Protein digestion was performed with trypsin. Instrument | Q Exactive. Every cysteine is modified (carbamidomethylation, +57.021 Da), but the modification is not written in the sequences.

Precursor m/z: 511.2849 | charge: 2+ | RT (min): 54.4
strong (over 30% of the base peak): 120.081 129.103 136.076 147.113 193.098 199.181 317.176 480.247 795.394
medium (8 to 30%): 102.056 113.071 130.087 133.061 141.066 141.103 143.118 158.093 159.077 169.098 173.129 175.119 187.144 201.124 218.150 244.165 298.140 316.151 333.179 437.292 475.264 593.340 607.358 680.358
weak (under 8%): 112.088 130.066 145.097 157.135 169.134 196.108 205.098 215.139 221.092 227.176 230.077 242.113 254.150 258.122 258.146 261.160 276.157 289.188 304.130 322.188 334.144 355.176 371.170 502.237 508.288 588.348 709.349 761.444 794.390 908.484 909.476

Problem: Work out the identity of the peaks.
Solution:
mz,ion
147.113,y1+ +K
276.157,y2+ +E
333.179,y3+ +G
480.247,y4+ +F
593.340,y5+ +I
680.358,y6+ +S
795.394,y7+ +N(deam)
908.484,y8+ +L
227.176,b2+ +LL
129.103,y1-H2O+
130.087,y1-NH3+
258.146,y2-H2O+
316.151,y3-NH3+
199.181,a2+
173.129,internal SI-CO
201.124,internal SI
205.098,internal FG
261.160,internal IF
334.144,internal FGE
102.056,immonium E
120.081,immonium F

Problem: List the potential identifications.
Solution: LLN(deam)SIFGEK
Reliability: 0.99

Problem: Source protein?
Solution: DNA-directed RNA polymerase subunit beta (rpoB, A0A0B7GX19, Treponema phagedenis), residues 865 to 873 (other genes whose proteins hold it: 4).

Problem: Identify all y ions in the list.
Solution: y1, y2, y3, y4, y5, y6, y7 and y8.